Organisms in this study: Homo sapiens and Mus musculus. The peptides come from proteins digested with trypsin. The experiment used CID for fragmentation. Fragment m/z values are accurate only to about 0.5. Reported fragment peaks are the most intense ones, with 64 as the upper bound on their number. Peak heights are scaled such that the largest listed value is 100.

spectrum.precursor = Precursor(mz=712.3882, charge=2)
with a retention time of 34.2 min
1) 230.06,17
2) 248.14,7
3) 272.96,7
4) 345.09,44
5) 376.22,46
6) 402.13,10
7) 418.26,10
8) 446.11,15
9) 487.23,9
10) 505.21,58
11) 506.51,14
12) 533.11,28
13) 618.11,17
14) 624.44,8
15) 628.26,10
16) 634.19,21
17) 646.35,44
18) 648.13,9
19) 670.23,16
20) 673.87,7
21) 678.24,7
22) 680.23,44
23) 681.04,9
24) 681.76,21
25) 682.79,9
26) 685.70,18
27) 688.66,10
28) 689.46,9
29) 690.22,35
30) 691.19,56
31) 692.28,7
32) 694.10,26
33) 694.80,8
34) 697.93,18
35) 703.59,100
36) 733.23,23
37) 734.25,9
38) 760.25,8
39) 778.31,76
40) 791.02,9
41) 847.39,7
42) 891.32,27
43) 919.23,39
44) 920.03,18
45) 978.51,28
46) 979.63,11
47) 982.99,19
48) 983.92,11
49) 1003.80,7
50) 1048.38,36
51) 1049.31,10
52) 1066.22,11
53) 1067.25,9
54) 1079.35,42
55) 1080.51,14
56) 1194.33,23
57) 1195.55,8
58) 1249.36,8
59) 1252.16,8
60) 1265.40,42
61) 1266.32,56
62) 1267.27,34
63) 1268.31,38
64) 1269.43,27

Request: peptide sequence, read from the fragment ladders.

From precursor m/z 712.3882 and charge 2+, the neutral mass comes to 1422.762 Da.

The y ladder begins at 19.018 (water plus a proton) and is read from the C-terminus:
y1 376.22: +357.20 = K(+229.16)
y2 505.21: +128.99 = E
y3 634.19: +128.98 = E
y4 691.19: +57.00 = G
y5 778.31: +87.12 = S
y6 891.32: +113.01 = L/I
y7 978.51: +87.19 = S
y8 1079.35: +100.84 = T
MH+ minus the last y ion: 344.42 = D with the terminal +229.16

b ladder from the N-terminus, baseline proton = 1.007:
b1 345.09: +344.08 = D with the terminal +229.16
b2 446.11: +101.02 = T
b3 533.11: +87.00 = S
b4 646.35: +113.24 = L/I
b5 733.23: +86.88 = S
b? 919.23: +186.00 = a gap that fits W, or A + D, or E + G, or S + V (order open)
b? 1048.38: +129.15 = E
Gap from the last b ion to MH+ - H2O: 357.38 = K(+229.16)

Assigned peptide (tmt)-DTSLSGEEK(tmt), theoretical mass 1422.761 Da. Caveat: nothing in these steps tells L from I.

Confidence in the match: confident, 99%
Labelled peaks:
p-H2O²⁺: 703.59
y5: 778.31
y2: 505.21
y4: 691.19
y1: 376.22
b1: 345.09
b4: 646.35
y8: 1079.35
b7: 919.23
b8: 1048.38
b3: 533.11
y7: 978.51
y6: 891.32
b5: 733.23
y3: 634.19
b7 isotope: 920.03
b2: 446.11
y8 isotope: 1080.51
y7 isotope: 979.63
b8 isotope: 1049.31
a2: 418.26
b4-H2O: 628.26
b5 isotope: 734.25
y2-H2O: 487.23
y5-H2O: 760.25
y4 isotope: 692.28